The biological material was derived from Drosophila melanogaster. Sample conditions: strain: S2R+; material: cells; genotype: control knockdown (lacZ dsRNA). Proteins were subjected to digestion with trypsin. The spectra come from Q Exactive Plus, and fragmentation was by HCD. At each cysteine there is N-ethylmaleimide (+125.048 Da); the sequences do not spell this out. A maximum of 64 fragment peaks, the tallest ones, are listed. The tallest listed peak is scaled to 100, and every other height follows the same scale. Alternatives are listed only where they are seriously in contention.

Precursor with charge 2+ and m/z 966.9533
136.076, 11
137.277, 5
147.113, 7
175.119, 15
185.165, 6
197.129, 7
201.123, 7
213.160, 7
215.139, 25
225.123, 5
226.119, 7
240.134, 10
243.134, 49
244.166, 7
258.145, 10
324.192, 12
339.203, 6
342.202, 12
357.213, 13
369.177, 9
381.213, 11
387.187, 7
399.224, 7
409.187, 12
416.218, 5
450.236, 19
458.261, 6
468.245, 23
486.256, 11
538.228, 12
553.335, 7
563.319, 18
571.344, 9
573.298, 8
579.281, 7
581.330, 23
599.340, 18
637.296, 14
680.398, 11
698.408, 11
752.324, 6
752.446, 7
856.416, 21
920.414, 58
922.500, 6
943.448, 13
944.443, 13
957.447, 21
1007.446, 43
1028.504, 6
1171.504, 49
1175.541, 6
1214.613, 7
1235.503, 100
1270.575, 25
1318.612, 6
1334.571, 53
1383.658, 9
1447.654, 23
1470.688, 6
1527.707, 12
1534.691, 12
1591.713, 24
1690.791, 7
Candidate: ELVGSLVCSPADVESM[+15.9949]R
Confidence: almost certain, 99%
Modifications: oxidation on M16
Molecular formula: C80H133N21O30S2
Share of listed intensity explained: 82%
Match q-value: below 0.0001
Measured neutral mass: 1931.892 Da
Stretches of unproven order: E1-L2, P10-A11, S15-M16
Annotated peaks: 175.119 is y1 +R | 409.187 is y3 +SM[+15.9949] | 538.228 is y4 +E | 637.296 is y5 +V | 752.324 is y6 +D | 920.414 is y8 +PA | 1007.446 is y9 +S | 1235.503 is y10 +C | 1334.571 is y11 +V | 1447.654 is y12 +L | 1534.691 is y13 +S | 1591.713 is y14 +G | 1690.791 is y15 +V | 243.134 is b2 +EL | 342.202 is b3 +V | 399.224 is b4 +G | 486.256 is b5 +S | 599.340 is b6 +L | 698.408 is b7 +V | 573.298 is y5-CH4SO | 856.416 is y8-CH4SO | 943.448 is y9-CH4SO | 1171.504 is y10-CH4SO | 1270.575 is y11-CH4SO | 1383.658 is y12-CH4SO | 1470.688 is y13-CH4SO | 1527.707 is y14-CH4SO | 225.123 is b2-H2O | 324.192 is b3-H2O | 381.213 is b4-H2O | 468.245 is b5-H2O | 581.330 is b6-H2O | 680.398 is b7-H2O | 215.139 is a2 | 458.261 is a5 | 571.344 is a6 | 185.165 is internal LV-CO | 201.123 is internal SL | 213.160 is internal LV | 240.134 is internal GSL-H2O | 258.145 is internal GSL | 357.213 is internal LVGS | 944.443 is y9-CH4SO M+1